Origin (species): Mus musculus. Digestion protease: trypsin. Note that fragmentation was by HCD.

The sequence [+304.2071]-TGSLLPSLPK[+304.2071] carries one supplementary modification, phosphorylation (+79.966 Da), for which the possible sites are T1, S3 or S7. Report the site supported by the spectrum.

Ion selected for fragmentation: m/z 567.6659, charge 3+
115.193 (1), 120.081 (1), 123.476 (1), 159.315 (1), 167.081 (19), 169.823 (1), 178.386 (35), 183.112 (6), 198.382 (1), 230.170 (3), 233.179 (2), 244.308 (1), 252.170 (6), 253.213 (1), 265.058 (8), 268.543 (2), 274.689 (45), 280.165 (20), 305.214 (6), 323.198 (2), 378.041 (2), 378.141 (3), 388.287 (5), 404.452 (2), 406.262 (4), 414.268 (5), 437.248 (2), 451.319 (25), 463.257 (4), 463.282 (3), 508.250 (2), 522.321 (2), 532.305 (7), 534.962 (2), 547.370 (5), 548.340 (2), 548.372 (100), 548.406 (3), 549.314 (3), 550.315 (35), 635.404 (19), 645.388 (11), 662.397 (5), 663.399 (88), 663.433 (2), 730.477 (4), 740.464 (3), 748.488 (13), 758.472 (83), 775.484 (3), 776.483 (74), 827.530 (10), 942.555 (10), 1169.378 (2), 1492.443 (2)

The peptide is [+304.2071]-TGSLLPS[+79.9663]LPK[+304.2071], with the modification on S7. A fit to b3 at 550.315, b4 at 663.399 and b5 at 776.483 is obtained with S7 and not with S3. b3 at 550.315, b4 at 663.399 and b5 at 776.483 can be matched with the modification on S7, but not with it on T1.

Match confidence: 99%
Assignments: 265.06 int. PS[+79.9663] | 274.69 y2++ | 305.21 whole tag | 378.14 int. LPS[+79.9663] | 406.26 b1 | 414.27 y5-H3PO4++ | 451.32 y1 | 463.26 y5++ | 463.28 b2 | 522.32 a3 | 532.31 b3-H2O | 548.37 y2 | 550.32 b3 | 635.40 a4 | 645.39 b4-H2O | 663.40 b4 | 730.48 y4-H3PO4 | 748.49 a5 | 758.47 b5-H2O | 776.48 b5 | 827.53 y5-H3PO4 | 942.56 b7-H3PO4